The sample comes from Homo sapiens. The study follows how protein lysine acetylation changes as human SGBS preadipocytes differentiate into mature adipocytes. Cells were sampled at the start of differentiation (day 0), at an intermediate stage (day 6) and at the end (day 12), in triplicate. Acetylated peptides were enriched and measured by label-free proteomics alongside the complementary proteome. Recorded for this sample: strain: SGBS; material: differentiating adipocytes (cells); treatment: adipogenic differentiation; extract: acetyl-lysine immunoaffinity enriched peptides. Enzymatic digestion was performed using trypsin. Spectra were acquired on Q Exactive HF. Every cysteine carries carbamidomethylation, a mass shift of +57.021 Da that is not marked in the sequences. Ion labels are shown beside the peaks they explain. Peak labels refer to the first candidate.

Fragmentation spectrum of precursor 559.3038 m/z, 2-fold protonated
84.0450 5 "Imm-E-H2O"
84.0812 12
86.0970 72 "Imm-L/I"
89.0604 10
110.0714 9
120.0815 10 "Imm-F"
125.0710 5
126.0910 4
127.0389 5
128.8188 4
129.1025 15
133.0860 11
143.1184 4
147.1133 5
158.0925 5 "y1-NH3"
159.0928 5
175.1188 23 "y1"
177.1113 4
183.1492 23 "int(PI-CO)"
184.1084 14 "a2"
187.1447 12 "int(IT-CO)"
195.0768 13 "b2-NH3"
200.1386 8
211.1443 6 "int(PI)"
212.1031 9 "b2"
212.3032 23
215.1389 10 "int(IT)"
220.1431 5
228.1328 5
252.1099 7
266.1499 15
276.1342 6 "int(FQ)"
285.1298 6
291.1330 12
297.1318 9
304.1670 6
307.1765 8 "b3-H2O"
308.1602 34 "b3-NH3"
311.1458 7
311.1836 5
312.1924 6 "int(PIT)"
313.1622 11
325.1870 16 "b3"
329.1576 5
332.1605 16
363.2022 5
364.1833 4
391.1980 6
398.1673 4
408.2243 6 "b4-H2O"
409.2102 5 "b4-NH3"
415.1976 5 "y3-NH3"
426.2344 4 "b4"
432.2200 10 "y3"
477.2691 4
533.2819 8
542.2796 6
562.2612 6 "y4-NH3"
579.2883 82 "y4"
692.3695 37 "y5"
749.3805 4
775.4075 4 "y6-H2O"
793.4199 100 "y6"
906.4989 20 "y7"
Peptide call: NPITIFQER
Estimated probability: 0.99
Modified residues: none
Elemental formula: C50H80N14O15
Intensity explained: 67%
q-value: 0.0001
Taxon: Homo sapiens
Residues the ladder does not order: N1-P2, Q7-E8